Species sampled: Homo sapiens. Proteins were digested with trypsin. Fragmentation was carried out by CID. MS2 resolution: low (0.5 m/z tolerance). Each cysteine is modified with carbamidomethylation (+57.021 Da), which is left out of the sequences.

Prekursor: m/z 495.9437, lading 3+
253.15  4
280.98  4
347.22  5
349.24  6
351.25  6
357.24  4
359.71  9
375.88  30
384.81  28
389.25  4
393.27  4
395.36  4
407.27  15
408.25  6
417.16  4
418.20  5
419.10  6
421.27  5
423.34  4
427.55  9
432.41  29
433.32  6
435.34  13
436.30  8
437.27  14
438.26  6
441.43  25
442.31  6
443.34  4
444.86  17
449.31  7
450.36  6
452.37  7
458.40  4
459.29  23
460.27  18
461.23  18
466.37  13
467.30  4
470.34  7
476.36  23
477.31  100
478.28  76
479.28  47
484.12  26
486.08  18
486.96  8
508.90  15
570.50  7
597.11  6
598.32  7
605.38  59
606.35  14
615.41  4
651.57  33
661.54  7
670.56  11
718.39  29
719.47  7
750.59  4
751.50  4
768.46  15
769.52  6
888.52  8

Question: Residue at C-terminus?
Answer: K = lysine.

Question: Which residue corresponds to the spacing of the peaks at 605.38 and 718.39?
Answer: The observed gap, 113.01, agrees with the residue mass of leucine or isoleucine (L/I), 113.08.

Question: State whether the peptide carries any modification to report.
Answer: Yes, as follows: acetylation on K7.

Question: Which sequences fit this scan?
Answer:
#1 LATALQK[Acetyl]LEEAEK (highly likely, 90%)

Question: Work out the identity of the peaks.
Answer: 347.22 = y3, 357.24 = b4, 359.71 = y6++, 375.88 = b7-H2O++, 384.81 = b7++, 432.41 = b8-H2O++, 441.43 = b8++, 444.86 = y7++, 459.29 = y4-NH3, 470.34 = b5, 476.36 = y4, 508.90 = y8++, 598.32 = b6, 605.38 = y5, 606.35 = y5 M+1, 651.57 = y11++, 670.56 = b12++, 718.39 = y6, 719.47 = y6 M+1, 768.46 = b7, 769.52 = b7 M+1, 888.52 = y7

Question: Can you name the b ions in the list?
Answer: b4, b5, b6, b7, b8 and b12.

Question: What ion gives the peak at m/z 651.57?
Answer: m/z: 651.57 | Ion: y11++ | Description: the last 11 residues (TALQKLEEAEK), charge 2+